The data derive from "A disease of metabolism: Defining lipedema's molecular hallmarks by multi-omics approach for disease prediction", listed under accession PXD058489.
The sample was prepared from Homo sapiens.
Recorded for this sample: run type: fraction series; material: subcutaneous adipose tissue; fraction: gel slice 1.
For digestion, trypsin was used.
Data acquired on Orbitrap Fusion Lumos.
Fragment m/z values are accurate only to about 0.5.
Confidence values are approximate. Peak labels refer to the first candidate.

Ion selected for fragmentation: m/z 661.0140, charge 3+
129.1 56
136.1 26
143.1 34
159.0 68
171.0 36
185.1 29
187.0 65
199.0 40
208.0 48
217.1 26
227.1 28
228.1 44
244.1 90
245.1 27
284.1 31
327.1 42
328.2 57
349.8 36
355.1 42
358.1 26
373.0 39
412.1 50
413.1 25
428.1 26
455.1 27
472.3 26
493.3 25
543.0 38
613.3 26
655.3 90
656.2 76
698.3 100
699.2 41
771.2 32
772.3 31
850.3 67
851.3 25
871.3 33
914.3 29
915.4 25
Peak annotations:
244.1 → y2
208.0 → y3++
472.3 → y4
698.3 → y6
349.8 → y6++
914.3 → y8
187.0 → b2
373.0 → b4
129.1 → y1-H2O
227.1 → y2-NH3
455.1 → y4-NH3
355.1 → b4-H2O
159.0 → a2
655.3 → p-H2O+++
699.2 → y6 isotope
Proposed peptide: DAGEGLLAVQITDPEGK[Carbamyl]PK (confidence 0.85)
Mods: carbamylation on K17 | Formula: C85H141N23O31 | Calculated mass: 1980.0164 Da | Precursor error: +1.9 ppm | Bonds covered: 7 of 18 | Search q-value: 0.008 | Organism: Homo sapiens | Precursor neutral mass: 1980.020 Da